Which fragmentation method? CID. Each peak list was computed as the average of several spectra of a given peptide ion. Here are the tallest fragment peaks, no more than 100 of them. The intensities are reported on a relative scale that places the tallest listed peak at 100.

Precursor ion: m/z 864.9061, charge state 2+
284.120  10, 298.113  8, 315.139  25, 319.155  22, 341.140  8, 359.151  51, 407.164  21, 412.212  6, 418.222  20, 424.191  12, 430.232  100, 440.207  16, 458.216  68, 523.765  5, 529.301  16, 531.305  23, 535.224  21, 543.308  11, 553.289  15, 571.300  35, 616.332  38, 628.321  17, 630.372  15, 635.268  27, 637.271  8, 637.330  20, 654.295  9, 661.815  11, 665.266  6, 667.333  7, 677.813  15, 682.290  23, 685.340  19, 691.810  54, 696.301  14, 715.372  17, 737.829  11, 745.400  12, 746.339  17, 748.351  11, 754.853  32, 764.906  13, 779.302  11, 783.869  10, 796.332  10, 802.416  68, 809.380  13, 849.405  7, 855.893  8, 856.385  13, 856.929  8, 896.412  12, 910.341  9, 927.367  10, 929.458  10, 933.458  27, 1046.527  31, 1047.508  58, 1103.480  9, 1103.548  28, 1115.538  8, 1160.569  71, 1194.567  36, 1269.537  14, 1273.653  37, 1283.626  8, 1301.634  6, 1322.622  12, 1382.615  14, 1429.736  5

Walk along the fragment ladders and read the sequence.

The precursor's neutral mass is 1727.798 Da, given m/z 864.9061 and charge 2+.

y-ion series, C-terminus onward, starting at 19.018 (water plus a proton):
y? 319.155: +300.137 = a gap (could be H + Y, or N + W, in either order)
y? 418.222: +99.067 = V
y? 531.305: +113.083 = L/I
y? 630.372: +99.067 = V
y? 745.400: +115.028 = D
y? 802.416: +57.016 = G
y? 933.458: +131.042 = M
y? 1047.508: +114.050 = N
y? 1194.567: +147.059 = F
y? 1322.622: +128.055 = Q
From the end of the y ladder to the whole peptide (MH+): 406.18 = an unassigned stretch

The b-ion series, read from the N-terminus, with a start of 1.007 (one proton):
b? 407.164: +406.157 = an unassigned stretch
b? 535.224: +128.060 = Q
b? 682.290: +147.066 = F
b? 796.332: +114.042 = N
b? 927.367: +131.035 = M

These singly charged ions give only part of the sequence: <406.157>QFNMGDVLV<300.137>. L stands for leucine or isoleucine, which have the same mass.

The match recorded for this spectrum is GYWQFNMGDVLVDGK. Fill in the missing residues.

The gap of 406.157 is GYW, calculated 406.164.
The gap of 300.137 is DGK, calculated 300.143.
Total: 1727.798 Da calculated, 1727.798 Da from the precursor.

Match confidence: very strong, 99%
Peak identities: {"y_3": 319.155, "y_4": 418.222, "y_5": 531.305, "y_6": 630.372, "y_7": 745.400, "y_8": 802.416, "y_9": 933.458, "y_10": 1047.508, "y_11": 1194.567, "y_12": 1322.622, "y_12^2+": 661.815, "y_13^2+": 754.853, "b_3": 407.164, "b_4": 535.224, "b_5": 682.290, "b_6": 796.332, "b_7": 927.367, "y_13-NH3^2+": 746.339, "b_5-NH3": 665.266, "b_6-NH3": 779.302, "b_7-NH3": 910.341, "a_5": 654.295, "precursor-H2O^2+": 855.893, "precursor-NH3^2+": 856.385}